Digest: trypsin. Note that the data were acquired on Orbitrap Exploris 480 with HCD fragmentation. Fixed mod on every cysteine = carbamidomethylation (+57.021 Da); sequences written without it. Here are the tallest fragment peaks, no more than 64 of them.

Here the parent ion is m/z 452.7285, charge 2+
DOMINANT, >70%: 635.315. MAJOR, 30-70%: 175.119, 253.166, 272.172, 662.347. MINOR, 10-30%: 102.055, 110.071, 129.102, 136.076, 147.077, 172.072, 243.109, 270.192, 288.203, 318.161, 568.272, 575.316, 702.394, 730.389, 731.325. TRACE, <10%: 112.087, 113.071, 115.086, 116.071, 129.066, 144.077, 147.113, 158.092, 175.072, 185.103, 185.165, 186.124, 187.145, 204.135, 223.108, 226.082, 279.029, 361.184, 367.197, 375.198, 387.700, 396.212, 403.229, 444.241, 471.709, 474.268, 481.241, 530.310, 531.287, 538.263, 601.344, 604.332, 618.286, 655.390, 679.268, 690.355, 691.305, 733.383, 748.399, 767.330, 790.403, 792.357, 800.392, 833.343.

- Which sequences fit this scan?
  NGASTADLR (confidence 99%)

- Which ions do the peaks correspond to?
    112.09 imm(R-NH3)
  144.08 a2
  158.09 y1-NH3
  172.07 b2
  175.12 y1
  226.08 b3-NH3
  243.11 b3
  270.19 y2-H2O
  288.20 y2
  367.20 y7^2
  403.23 y3
  474.27 y4
  575.32 y5
  662.35 y6
  733.38 y7
  790.40 y8

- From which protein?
  D-alanyl-D-alanine carboxypeptidase (FRZ02_00995, A0ABY3H6N9, Streptomyces albidoflavus), residues 106 to 114 (shared; other genes: 3).